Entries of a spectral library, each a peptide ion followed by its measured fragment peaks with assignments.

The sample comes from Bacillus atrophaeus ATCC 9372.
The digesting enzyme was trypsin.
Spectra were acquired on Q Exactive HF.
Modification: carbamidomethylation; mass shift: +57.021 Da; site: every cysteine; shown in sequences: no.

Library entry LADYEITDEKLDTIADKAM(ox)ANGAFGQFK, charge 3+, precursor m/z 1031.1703
251.102 38
293.112 20 internal YE
294.182 29 y2
300.154 100 b3
311.544 22
408.141 24 internal DYE
411.185 21
435.226 31
445.635 21
479.185 30
479.258 43 y4
521.229 24
533.237 18
592.260 83 b5
626.328 38 y5
643.317 26 y12++
705.345 34 b6
738.835 25
754.382 44 y7
784.572 22
843.413 25 y16++
868.428 34 y8
901.425 25
916.448 28
921.431 24 b8
932.135 29
939.456 38 y9
940.471 45
958.462 27
970.121 33
982.447 29
993.802 31
1004.172 26
1004.474 25
1009.830 27 parent-CH4SO+++
1010.495 74
1010.853 34
1022.499 45 y10-CH4SO
1025.485 33 parent-NH3+++
1086.041 48 y20++
1086.510 73 y10
1112.541 29 b20++
1143.553 36 y21++
1157.535 54 y11
1162.074 46 y22-CH4SO++
1186.064 28
1194.067 87 y22++
1218.597 33
1250.610 40 y23++
1446.739 26
1455.689 26
1472.743 28
Confidence: 99%

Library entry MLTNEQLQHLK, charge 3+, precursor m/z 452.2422
101.071 17 imm Q
102.055 16 imm E
104.053 56 imm M
110.071 19 imm H
120.081 29
129.065 38
129.102 100 y1-H2O
130.086 29 y1-NH3
136.075 10
147.113 63 y1
158.092 9
159.090 9
171.076 33
172.115 35
175.119 21
189.087 29
199.181 41
215.139 17
216.097 23
216.134 10
217.081 26
217.136 88 a2
226.118 14
229.007 15
234.145 25
243.135 8
244.164 20
245.131 16 b2
251.150 9
258.160 12
260.194 19 y2
261.157 9
335.193 37
341.218 47
362.635 9
397.255 21 y3
419.230 8
446.226 27
464.233 31
505.276 10 y8++
508.287 13 y4-NH3
525.315 18 y4
532.309 12
547.291 15 y9-NH3++
555.794 11 y9++
560.311 18
561.289 9
568.819 10
577.318 40
603.839 8
626.335 13
626.828 9
638.396 22 y5
645.297 12
675.333 41
690.397 33
718.393 21
727.406 10
749.427 10 y6-NH3
766.460 10 y6
789.423 12
837.470 37
895.499 23 y7
1009.552 11 y8
Confidence: 99%

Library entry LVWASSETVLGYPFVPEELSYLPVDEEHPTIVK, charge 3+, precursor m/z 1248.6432
258.123 5 internal WA
344.197 15 internal PFV
356.144 17 internal PEE
399.238 10 b3
465.212 6 internal GYPF
469.228 14 internal PEEL
470.279 12 b4
536.287 11
556.261 4 internal PEELS
557.370 20 y5
564.280 12
632.333 13 y11++
649.372 6
677.365 11
694.430 9 y6
701.315 8
707.291 4
719.322 7 internal PEELSY
755.374 5 b7-H2O
773.379 5 b7
812.410 5
814.402 5
832.403 11
838.408 5
856.418 19 b8-H2O
874.429 13 b8
937.474 7
952.505 13 y8
955.487 20 b9-H2O
973.500 8 b9
975.488 5
983.518 25
1018.486 5
1048.031 24 y18++
1067.531 9 y9
1068.551 9 b10-H2O
1086.579 6 b10
1096.601 9
1097.587 7 y19++
1098.571 4
1117.561 6
1143.587 7 b11
1166.601 5 y10
1175.587 9
1209.680 6
1219.634 22 y21++
1263.656 100 y11
1288.660 6 b12-H2O
1301.147 5 y22++
1301.660 9
1306.669 5 b12
1308.729 5
1329.656 6 y23++
1376.739 27 y12
1379.789 6
1386.699 7
1538.707 5
1539.784 12 y13
1626.829 21 y14
1739.933 7 y15
2078.027 4 y18-NH3
2095.020 65 y18
2438.207 6 y21
2439.205 10 y21 isotope
Confidence: 99%

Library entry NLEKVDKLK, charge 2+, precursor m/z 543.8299
82.146 22
82.982 26
86.096 24 imm L/I
129.102 88 y1-H2O
147.113 40 y1
200.139 100 a2
228.134 35 b2
316.336 23
316.963 31
388.289 38 y3
428.959 37
432.872 25
447.901 23
450.888 45
535.311 40 parent-NH3++
730.481 37 y6
859.523 46 y7
887.357 30
Confidence: 99%

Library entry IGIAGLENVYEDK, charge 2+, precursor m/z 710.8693
102.055 9 imm E
104.053 11
110.071 22
120.081 21
129.102 100 y1-H2O
130.086 15 y1-NH3
136.076 47 imm Y
143.117 9 a2
147.112 23 y1
155.081 8
157.134 9
159.091 15
171.113 13 b2
173.092 8
173.127 9
175.118 22
181.097 9
185.092 12
185.127 8
186.123 19
197.128 10
199.180 14
201.123 17
204.132 8
207.111 8
214.117 10
215.139 11
227.174 8
242.151 9 internal GIA
242.186 15
267.115 49
275.207 15
284.195 13 b3
295.109 31
296.196 8
341.218 15
388.293 7
417.219 14
530.299 11
554.243 18 y4
610.811 10
649.293 8
667.359 23
704.403 8
780.455 10
819.355 13
859.432 13
896.397 18 y7
918.428 19
943.500 12
996.517 18
1003.512 10
1031.503 22
1032.516 26
1052.501 8
1057.546 16
1066.505 30 y9
1067.488 13
1116.578 10
1137.532 34 y10
1144.589 22
1145.588 22
1220.601 23
1222.629 10
Confidence: 99%